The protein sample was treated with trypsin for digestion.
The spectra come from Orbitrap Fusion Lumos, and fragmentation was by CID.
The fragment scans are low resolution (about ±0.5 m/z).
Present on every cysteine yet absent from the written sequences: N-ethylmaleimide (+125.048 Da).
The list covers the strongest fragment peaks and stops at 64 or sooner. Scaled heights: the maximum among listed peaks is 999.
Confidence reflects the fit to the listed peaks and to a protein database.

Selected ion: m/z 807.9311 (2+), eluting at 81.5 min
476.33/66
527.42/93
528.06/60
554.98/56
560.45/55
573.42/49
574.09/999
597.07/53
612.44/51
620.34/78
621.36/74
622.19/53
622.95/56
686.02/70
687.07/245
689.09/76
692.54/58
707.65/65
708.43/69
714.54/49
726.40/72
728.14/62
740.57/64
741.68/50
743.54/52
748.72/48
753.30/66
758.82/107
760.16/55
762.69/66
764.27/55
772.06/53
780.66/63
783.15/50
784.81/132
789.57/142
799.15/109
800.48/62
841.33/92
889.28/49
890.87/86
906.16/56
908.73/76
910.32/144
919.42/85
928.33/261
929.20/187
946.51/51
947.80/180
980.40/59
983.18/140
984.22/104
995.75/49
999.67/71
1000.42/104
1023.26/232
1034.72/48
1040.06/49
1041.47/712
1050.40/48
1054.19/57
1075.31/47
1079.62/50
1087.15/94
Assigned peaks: 528.06 is b5+; 574.09 is y6+; 597.07 is b6-H2O+; 687.07 is y7+; 910.32 is b9-H2O+; 928.33 is b9+; 1000.42 is y10+; 1023.26 is b10-H2O+; 1041.47 is b10+; 1087.15 is y11+
Plausible peptides: {"ALTELSAEILPSAGDK": 0.90}
Modified residues: none
Monoisotopic mass: 1613.8512 Da
Error: -2.2 ppm
Matched intensity: 43%
Measured neutral mass: 1613.848 Da